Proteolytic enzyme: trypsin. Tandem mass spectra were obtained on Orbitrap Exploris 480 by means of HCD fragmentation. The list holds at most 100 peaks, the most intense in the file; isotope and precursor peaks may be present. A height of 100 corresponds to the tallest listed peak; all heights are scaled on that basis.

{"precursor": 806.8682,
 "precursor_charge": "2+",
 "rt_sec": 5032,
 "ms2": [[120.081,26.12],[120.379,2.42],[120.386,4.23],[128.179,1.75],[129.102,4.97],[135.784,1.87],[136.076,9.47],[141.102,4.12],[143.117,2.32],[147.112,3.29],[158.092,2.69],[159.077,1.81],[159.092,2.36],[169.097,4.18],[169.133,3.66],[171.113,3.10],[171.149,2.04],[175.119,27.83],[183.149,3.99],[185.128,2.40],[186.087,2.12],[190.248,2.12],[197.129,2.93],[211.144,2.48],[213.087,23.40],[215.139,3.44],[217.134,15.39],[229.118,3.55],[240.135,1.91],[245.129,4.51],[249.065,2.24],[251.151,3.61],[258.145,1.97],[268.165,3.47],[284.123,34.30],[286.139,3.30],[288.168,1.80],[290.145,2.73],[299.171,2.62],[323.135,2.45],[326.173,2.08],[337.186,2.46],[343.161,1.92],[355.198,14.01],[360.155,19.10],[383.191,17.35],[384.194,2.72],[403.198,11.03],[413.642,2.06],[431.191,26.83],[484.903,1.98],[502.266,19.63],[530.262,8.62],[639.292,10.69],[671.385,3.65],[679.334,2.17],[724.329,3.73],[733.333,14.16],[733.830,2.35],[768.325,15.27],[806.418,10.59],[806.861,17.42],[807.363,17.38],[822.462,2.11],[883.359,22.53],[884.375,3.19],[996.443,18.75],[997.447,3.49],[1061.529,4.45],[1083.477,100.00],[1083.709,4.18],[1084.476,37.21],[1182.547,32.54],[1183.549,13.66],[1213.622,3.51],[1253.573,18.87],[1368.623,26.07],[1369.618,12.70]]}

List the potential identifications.
FPDAVSLDEAMFDR (0.99)

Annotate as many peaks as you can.
y(9) = 1083.477 | y(9) iso1 = 1084.476 | internal PDA = 284.123 | y(10) = 1182.547 | y(1) = 175.119 | b(4) = 431.191 | imm F = 120.081 | internal PD = 213.087 | y(7) = 883.359 | a(5) = 502.266 | b(3) = 360.155 | y(11) = 1253.573 | y(8) = 996.443 | internal PDAV = 383.191 | a(2) = 217.134 | y(6) = 768.325 | y(13)++ = 733.333 | y(10) iso1 = 1183.549 | a(4) = 403.198 | y(5) = 639.292 | b(5) = 530.262 | b(2) = 245.129 | y(13)-H2O++ = 724.329 | internal LD = 229.118 | y(8) iso1 = 997.447 | internal DAV = 286.139 | internal AV = 171.113 | y(2) = 290.145 | internal PDAV iso1 = 384.194 | y(1)-NH3 = 158.092 | y(13)++ iso1 = 733.830 | internal AV-CO = 143.117 | internal AVS = 258.145 | internal AVS-H2O = 240.135